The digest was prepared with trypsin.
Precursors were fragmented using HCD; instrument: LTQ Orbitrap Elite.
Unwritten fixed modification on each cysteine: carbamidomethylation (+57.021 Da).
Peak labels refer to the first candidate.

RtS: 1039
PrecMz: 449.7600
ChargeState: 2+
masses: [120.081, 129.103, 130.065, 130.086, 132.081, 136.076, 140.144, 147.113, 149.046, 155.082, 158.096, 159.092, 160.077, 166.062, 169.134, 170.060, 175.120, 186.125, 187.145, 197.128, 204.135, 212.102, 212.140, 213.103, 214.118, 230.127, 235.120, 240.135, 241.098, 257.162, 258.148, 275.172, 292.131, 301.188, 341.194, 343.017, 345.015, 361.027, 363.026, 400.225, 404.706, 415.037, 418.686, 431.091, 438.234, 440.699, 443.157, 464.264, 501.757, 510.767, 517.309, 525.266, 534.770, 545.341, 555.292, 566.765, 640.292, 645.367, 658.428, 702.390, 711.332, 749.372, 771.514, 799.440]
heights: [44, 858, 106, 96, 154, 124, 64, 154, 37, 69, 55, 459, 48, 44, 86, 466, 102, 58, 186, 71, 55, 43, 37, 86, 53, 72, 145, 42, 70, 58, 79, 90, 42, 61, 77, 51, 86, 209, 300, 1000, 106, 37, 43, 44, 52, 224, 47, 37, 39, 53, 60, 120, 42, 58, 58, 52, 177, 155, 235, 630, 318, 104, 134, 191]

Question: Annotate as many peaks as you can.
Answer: 169.13 -> a2, 175.12 -> y1, 197.13 -> b2, 212.10 -> PGG internal, 400.23 -> y8²⁺, 517.31 -> y4, 645.37 -> y6, 702.39 -> y7, 799.44 -> y8

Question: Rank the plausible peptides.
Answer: VPGGAQLTR 99%

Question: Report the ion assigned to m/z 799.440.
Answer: You are looking at y8 at m/z 799.440, which corresponds to the last 8 residues (PGGAQLTR), charge 1+.

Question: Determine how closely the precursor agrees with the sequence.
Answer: By calculation the m/z is 449.7589, which means an error of +2.5 ppm.

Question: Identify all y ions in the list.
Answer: y1, y4, y6, y7 and y8.